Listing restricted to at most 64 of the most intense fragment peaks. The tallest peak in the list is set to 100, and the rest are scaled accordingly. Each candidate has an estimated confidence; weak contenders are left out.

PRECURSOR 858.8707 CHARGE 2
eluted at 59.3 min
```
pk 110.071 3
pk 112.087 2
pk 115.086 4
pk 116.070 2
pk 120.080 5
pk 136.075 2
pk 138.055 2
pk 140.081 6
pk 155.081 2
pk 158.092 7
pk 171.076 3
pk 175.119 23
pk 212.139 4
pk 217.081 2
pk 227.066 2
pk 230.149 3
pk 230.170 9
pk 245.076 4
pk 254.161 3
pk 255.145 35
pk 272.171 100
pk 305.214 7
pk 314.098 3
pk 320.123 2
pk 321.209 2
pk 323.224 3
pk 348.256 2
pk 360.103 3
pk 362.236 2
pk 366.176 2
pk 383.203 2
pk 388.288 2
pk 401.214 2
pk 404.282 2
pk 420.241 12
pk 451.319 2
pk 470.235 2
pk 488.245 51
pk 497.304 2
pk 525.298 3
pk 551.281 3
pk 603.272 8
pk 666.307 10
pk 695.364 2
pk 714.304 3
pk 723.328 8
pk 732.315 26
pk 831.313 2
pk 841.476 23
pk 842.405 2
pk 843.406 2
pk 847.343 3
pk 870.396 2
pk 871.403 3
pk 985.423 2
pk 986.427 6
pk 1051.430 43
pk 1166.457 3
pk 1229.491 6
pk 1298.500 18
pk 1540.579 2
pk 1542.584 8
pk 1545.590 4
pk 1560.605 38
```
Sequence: [+304.2071]-DMDGFDEDSEPR
Confidence: confident
Alternatives: none found
Calculated mass: 1715.7269 Da; Mass error: -0.1 ppm; Share of listed intensity explained: 69%; Cleavages seen: 11 of 11; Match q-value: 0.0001; Species: Mus musculus; Observed mass: 1715.727 Da; Order not shown by the fragments: none
Peak labels:
- 112.087: immonium R-17
- 120.080: immonium F
- 158.092: y(1)-17
- 175.119: y(1)
- 217.081: int SE
- 227.066: int DE-18
- 245.076: int DE
- 254.161: y(2)-18
- 255.145: y(2)-17
- 272.171: y(2)
- 305.214: intact tag
- 320.123: int DGF
- 360.103: int DED
- 383.203: y(3)-18
- 401.214: y(3)
- 420.241: b(1)
- 470.235: y(4)-18
- 488.245: y(4)
- 551.281: b(2)
- 603.272: y(5)
- 666.307: b(3)
- 714.304: y(6)-18
- 723.328: b(4)
- 732.315: y(6)
- 842.405: a(5)
- 843.406: a(5)+i
- 847.343: y(7)
- 870.396: b(5)
- 985.423: b(6)
- 1051.430: y(9)
- 1166.457: y(10)
- 1229.491: b(8)

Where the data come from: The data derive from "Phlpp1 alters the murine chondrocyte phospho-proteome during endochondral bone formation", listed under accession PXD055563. The sample originates from Mus musculus. Experimental condition: material: chondrocytes; extract: total protein (unenriched); fraction: 12. The proteins had been digested by trypsin. Source instrument: Orbitrap Fusion Lumos.